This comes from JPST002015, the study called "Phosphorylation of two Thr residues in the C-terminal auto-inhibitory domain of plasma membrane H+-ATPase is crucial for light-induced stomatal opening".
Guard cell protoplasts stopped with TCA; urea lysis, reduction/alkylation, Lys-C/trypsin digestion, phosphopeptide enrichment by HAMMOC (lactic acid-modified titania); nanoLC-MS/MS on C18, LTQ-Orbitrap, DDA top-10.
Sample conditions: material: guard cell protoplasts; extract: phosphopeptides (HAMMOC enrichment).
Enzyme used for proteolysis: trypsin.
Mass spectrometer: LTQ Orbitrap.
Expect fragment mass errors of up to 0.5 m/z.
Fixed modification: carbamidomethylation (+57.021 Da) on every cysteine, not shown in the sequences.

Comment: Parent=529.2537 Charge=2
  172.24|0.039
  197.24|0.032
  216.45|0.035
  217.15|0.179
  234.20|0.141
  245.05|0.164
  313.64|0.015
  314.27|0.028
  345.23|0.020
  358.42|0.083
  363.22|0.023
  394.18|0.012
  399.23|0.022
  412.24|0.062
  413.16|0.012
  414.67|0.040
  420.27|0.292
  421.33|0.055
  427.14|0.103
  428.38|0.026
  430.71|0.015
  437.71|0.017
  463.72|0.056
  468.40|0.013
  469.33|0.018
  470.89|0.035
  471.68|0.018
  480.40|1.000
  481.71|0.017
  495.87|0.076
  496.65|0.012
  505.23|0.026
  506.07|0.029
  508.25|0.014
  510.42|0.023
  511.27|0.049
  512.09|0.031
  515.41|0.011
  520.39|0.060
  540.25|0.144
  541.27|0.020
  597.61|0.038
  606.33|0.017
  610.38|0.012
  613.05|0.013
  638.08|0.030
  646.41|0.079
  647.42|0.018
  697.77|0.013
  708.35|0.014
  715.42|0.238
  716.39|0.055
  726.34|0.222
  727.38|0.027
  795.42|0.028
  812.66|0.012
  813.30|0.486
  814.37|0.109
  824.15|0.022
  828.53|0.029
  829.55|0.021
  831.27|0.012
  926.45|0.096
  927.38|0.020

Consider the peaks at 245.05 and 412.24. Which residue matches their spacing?
The interval measures 167.19 and matches serine (S) with phosphorylation, residue mass 167.00.

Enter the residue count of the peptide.
A total of 9 residues.

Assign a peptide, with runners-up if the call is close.
MLS(ph)LLGESK (prob. 0.99)

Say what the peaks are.
y2 +SK = 234.20; y3 +E = 363.22; y4 +G = 420.27; y6 +LL = 646.41; y7 +S(ph) = 813.30; y8 +L = 926.45; y8 2+ = 463.72; b2 +ML = 245.05; b3 +S(ph) = 412.24; y3-H2O = 345.23; y7-H3PO4 = 715.42; y7-H2O = 795.42; y7-H3PO4 2+ = 358.42; y8-H3PO4 = 828.53; b3-H3PO4 = 314.27; b4-H3PO4 = 427.14; b5-H3PO4 = 540.25; b7-H3PO4 = 726.34; a2 or y2-NH3 = 217.15; prec-H3PO4 2+ = 480.40; prec-H2O 2+ = 520.39; b3 13C = 413.16; y4 13C = 421.33; b5-H3PO4 13C = 541.27; y6 13C = 647.42; y7-H3PO4 13C = 716.39; b7-H3PO4 13C = 727.38; y7 13C = 814.37; y8 13C = 927.38